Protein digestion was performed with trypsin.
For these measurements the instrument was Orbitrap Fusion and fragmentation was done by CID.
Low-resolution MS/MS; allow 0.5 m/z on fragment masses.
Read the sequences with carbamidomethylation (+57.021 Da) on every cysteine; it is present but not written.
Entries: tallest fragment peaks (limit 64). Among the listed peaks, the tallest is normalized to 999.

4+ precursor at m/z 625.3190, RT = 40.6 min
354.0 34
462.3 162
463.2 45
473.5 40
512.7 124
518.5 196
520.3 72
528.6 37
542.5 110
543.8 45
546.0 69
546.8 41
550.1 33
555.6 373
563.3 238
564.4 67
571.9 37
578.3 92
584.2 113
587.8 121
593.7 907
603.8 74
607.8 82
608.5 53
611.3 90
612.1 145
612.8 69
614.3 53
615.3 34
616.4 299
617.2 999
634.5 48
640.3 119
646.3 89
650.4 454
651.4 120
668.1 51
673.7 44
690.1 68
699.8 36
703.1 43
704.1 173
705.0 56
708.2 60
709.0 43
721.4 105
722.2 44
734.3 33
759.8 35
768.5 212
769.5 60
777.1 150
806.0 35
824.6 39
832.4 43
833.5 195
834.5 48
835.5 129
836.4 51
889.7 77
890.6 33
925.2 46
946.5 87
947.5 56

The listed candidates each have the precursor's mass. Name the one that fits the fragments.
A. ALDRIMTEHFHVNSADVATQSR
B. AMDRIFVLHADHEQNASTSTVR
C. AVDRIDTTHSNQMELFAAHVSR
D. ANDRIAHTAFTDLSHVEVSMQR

Pick B, AMDRIFVLHADHEQNASTSTVR. Compare the matched b and y ions: 3 for A, 28 for B, 5 for C and 3 for D.

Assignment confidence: 0.99
Ions assigned:
462.3: y4
563.3: y5
650.4: y6
721.4: y7
835.5: y8
777.1: y14++
518.5: y14+++
734.3: b6
946.5: b8
542.5: b9++
704.1: b12++
768.5: b13++
832.4: b14++
555.6: b14+++
593.7: b15+++
617.2: b16+++
646.3: b17+++
833.5: b7 or y15++
463.2: y4 13C
564.4: y5 13C
651.4: y6 13C
722.2: y7 13C
836.4: y8 13C
947.5: b8 13C